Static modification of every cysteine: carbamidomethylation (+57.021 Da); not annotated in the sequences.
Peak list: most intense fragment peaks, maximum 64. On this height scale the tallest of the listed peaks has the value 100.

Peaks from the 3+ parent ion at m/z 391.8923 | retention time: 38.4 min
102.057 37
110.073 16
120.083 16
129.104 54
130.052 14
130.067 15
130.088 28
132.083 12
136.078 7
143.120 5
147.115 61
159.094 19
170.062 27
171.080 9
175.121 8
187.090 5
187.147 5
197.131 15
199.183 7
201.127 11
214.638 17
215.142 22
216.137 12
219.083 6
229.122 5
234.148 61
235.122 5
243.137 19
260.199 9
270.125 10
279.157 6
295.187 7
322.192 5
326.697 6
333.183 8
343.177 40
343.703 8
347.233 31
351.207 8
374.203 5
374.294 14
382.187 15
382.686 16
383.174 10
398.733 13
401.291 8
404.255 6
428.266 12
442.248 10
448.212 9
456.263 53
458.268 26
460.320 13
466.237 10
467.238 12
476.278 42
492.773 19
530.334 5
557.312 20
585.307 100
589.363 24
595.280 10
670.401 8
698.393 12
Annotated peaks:
  102.06 immonium E
  129.10 y1-H2O
  130.09 y1-NH3
  147.12 y1
  201.13 IS internal
  215.14 LE-CO internal
  216.14 y2-H2O
  229.12 DL internal
  234.15 y2
  243.14 LE internal
  295.19 y5++
  343.18 b3
  347.23 y3
  428.27 a4
  456.26 b4
  458.27 y4-H2O
  476.28 y4
  557.31 a5
  585.31 b5
  589.36 y5
  670.40 a6
  698.39 b6
Call: ARDLEIEISK
P(correct): 99%
Chemical formula: C50H88N14O18
Matched intensity: 61%
Bonds covered: 7 of 9
Observed mass: 1172.655 Da

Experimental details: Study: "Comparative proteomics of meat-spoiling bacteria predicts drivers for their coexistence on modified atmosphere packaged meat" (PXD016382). Sample conditions: material: bacterial cells; medium: meat simulation medium; time: exponential growth phase. Proteins were cut into peptides with trypsin. Instrument and fragmentation method: Q Exactive HF-X, HCD.